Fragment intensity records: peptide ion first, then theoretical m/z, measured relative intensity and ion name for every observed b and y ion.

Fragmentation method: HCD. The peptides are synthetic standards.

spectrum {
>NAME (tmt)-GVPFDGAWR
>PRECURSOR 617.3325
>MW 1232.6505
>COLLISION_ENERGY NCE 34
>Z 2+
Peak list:
[175.119 25] = y1
[287.192 18] = b1
[361.198 2] = y2
[386.260 52] = b2
[424.706 1] = y7²⁺
[483.313 1] = b3
[489.257 100] = y4
[604.284 2] = y5
[630.381 4] = b4
[745.408 45] = b5
[751.352 1] = y6
[802.430 7] = b6
[848.405 28] = y7
[873.467 18] = b7
[947.473 2] = y8
[1059.546 3] = b8
}

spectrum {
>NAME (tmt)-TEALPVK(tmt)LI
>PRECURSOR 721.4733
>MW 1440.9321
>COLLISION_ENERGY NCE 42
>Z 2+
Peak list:
[331.218 23] = b1
[460.260 64] = b2
[531.298 100] = b3
[599.384 31] = b7²⁺
[602.444 27] = y3
[644.382 81] = b4
[655.926 9] = b8²⁺
[701.512 5] = y4
[741.434 10] = b5
[798.565 72] = y5
[840.503 15] = b6
[911.649 8] = y6
[982.686 5] = y7
[1111.729 3] = y8
}

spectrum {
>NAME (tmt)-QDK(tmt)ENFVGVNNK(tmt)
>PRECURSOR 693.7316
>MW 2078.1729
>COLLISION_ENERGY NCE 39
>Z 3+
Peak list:
[120.081 5] = imm. F
[358.229 22] = b1
[376.276 39] = y1
[415.760 11] = b3²⁺
[473.256 49] = b2
[480.282 26] = b4²⁺
[490.319 31] = y2
[537.303 100] = b5²⁺
[604.362 66] = y3
[610.837 94] = b6²⁺
[660.372 42] = b7²⁺
[688.882 59] = b8²⁺
[703.430 18] = y4
[738.417 9] = b9²⁺
[760.451 87] = y5
[795.438 14] = b10²⁺
[803.969 20] = y10²⁺
[852.459 6] = b11²⁺
[859.520 24] = y6
[861.483 9] = y11²⁺
[959.556 4] = b4
[1006.588 6] = y7
[1073.599 7] = b5
[1120.631 7] = y8
[1220.668 4] = b6
}

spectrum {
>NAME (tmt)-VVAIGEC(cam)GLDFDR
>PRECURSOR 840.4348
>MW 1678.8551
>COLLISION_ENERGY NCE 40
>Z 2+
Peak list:
[175.119 100] = y1
[290.146 7] = y2
[329.239 92] = b1
[428.307 62] = b2
[437.214 84] = y3
[499.344 74] = b3
[552.241 6] = y4
[612.428 23] = b4
[665.325 3] = y5
[669.450 16] = b5
[722.347 8] = y6
[798.492 13] = b6
[882.377 13] = y7
[958.523 3] = b7
[1011.420 3] = y8
[1015.544 8] = b8
[1068.442 17] = y9
[1181.526 8] = y10
[1243.655 3] = b10
[1252.563 13] = y11
[1351.631 14] = y12
}

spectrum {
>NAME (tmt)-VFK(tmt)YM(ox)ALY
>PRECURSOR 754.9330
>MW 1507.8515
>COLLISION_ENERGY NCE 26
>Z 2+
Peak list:
[182.081 1] = y1
[295.165 2] = y2
[329.239 20] = b1
[476.307 5] = b2
[498.818 9] = b4²⁺
[572.335 21] = b5²⁺
[607.854 40] = b6²⁺
[664.396 100] = b7²⁺
[833.565 4] = b3
[996.628 3] = b4
[1033.559 3] = y6
[1180.627 12] = y7
}

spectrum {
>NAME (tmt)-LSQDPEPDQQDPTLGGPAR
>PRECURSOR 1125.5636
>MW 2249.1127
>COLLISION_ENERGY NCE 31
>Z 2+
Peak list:
[175.119 1] = y1
[343.209 2] = y3
[343.254 10] = b1
[400.230 2] = y4
[430.286 3] = b2
[457.252 4] = y5
[558.345 6] = b3
[570.336 2] = y6
[673.372 100] = b4
[768.436 94] = y8
[883.463 3] = y9
[899.467 20] = b6
[1011.522 1] = y10
[1111.547 18] = b8
[1139.580 20] = y11
[1239.605 1] = b9
[1351.660 15] = y13
[1367.664 2] = b10
[1482.691 42] = b11
[1577.755 58] = y15
[1692.782 1] = y16
[1793.875 1] = b14
[1907.918 3] = b16
}